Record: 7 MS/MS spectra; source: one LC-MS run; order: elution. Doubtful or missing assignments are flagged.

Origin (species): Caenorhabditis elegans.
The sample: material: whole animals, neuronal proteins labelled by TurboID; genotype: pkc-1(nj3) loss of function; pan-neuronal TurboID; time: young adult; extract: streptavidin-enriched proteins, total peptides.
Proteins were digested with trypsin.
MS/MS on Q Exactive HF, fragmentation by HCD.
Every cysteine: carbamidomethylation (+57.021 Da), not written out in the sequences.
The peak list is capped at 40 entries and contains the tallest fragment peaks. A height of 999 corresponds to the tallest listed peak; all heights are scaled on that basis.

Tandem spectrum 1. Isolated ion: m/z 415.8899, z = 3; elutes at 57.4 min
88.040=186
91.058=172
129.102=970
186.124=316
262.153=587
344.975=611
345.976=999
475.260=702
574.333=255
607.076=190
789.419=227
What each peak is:
262.153  y(2)
475.260  y(4)
574.333  y(5)
789.419  y(7)
186.124  a(2)
88.040  immonium D
Assignment: NVDKSQVNVSR
Certainty: 90%
Other possibilities: none close

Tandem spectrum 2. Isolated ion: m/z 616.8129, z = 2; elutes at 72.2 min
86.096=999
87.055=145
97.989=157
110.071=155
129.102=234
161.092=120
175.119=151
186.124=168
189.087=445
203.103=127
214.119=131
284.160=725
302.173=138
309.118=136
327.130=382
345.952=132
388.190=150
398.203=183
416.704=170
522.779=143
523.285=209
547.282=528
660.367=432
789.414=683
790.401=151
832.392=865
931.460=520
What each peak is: -
Assignment: no peptide assigned

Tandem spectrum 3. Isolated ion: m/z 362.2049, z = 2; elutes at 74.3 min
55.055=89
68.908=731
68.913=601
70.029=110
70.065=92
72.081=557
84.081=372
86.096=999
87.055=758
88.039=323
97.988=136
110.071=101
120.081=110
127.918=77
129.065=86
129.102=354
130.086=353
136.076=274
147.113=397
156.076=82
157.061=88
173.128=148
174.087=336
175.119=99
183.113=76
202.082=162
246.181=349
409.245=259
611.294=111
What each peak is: -
Assignment: no reliable match

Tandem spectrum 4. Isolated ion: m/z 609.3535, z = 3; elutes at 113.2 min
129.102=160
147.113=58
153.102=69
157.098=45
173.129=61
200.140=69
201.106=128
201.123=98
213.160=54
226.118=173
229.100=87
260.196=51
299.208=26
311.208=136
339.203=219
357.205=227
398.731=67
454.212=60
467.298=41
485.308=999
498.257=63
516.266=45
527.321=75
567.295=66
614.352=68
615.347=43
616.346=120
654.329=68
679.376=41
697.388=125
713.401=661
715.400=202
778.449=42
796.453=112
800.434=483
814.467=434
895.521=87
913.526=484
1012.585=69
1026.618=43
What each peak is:
147.113  y(1)
260.196  y(2)
485.308  y(5)
616.346  y(6)
713.401  y(7)
357.205  y(7)^2
800.434  y(8)
1012.585  y(10)
200.140  b(2)
299.208  b(3)
527.321  b(5)
614.352  b(6)
715.400  b(7)
814.467  b(8)
913.526  b(9)
1026.618  b(10)
129.102  y(1)-H2O
697.388  b(7)-H2O
796.453  b(8)-H2O
398.731  b(8)-H2O^2
895.521  b(9)-H2O
173.129  LS-CO internal
201.106  PM-CO internal
201.123  LS internal
213.160  VL internal
226.118  PGA internal
229.100  PM internal
339.203  PGAI internal
454.212  PMPGA internal
567.295  PMPGAI internal
Assignment: AKVDLSTVVLSPMPGAIK
Certainty: 99%
Other possibilities: none close

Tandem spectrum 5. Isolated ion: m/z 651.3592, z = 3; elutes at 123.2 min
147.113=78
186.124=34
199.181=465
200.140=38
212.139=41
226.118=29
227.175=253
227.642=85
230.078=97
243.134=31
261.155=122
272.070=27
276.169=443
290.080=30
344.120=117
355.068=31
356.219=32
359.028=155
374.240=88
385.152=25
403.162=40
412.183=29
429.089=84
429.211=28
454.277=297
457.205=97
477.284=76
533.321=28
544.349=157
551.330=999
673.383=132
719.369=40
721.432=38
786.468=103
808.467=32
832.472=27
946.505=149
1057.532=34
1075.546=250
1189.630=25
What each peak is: -
Assignment: unknown

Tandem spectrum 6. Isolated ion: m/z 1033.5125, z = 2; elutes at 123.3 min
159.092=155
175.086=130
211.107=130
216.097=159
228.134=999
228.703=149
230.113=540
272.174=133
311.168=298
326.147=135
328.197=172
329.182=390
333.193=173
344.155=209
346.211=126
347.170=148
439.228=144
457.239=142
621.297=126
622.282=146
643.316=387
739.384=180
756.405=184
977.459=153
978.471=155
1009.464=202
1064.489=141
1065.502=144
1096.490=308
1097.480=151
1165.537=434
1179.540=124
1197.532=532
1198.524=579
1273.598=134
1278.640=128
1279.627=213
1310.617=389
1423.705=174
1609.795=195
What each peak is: -
Assignment: unknown

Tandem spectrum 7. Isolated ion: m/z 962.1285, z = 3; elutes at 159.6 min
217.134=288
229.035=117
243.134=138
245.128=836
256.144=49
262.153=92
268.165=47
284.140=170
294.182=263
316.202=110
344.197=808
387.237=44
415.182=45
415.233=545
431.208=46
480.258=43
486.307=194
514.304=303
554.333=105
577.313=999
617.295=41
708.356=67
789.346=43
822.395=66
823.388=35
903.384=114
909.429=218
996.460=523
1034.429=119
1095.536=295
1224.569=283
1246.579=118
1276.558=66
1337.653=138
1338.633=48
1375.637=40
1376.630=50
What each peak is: -
Assignment: unknown
Several fragments fit a peptide of similar m/z: AVPFVPISGFNGDNMLEVSSNMPWFK, charge 3, m/z 961.80; its peaks: b(3) 268.165, y(2) 294.182, b(4) 415.233, y(3) 480.258, b(5) 514.304, y(4) 577.313, y(5) 708.356, y(6) 822.395, y(7) 909.429, y(8) 996.460, y(9) 1095.536, y(10) 1224.569, y(11) 1337.653